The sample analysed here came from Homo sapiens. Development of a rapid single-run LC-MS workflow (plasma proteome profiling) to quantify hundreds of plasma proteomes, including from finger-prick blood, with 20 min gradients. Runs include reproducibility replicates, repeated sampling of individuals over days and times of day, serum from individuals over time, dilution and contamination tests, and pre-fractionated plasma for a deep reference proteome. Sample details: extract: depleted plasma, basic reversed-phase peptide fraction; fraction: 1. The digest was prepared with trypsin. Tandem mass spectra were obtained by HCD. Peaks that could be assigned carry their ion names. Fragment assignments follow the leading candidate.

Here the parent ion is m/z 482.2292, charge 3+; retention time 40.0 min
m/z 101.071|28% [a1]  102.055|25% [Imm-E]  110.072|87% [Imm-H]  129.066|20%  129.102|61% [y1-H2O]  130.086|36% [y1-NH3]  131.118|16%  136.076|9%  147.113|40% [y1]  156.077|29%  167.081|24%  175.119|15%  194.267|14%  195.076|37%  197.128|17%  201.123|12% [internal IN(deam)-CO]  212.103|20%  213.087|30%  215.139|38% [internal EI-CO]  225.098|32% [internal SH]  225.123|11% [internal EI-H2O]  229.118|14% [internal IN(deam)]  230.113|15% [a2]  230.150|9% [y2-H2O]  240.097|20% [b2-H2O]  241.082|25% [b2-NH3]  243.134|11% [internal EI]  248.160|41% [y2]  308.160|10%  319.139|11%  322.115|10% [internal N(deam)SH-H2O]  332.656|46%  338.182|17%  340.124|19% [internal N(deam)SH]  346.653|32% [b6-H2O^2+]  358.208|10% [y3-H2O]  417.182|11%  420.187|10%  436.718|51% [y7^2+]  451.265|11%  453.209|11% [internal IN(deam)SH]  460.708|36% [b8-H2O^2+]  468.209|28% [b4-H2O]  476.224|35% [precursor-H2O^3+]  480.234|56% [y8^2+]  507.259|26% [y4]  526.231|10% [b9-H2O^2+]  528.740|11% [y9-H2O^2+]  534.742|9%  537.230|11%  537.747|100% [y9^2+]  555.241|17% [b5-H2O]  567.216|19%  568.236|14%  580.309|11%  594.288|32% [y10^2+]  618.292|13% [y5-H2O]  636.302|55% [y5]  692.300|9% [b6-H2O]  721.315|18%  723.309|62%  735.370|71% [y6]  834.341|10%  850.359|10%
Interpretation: QEIN(deam)SHVEMQTK 0.99
Calculated monoisotopic mass: 1443.6664 Da | Precursor mass error: -0.4 ppm | Explained intensity: 69% | Bonds covered: 9 of 11 | From protein: Thyroxine-binding globulin (SERPINA7, P05543) | Protein positions: 171-182 | Residues whose order the peaks leave open: Q1-E2, M9-Q10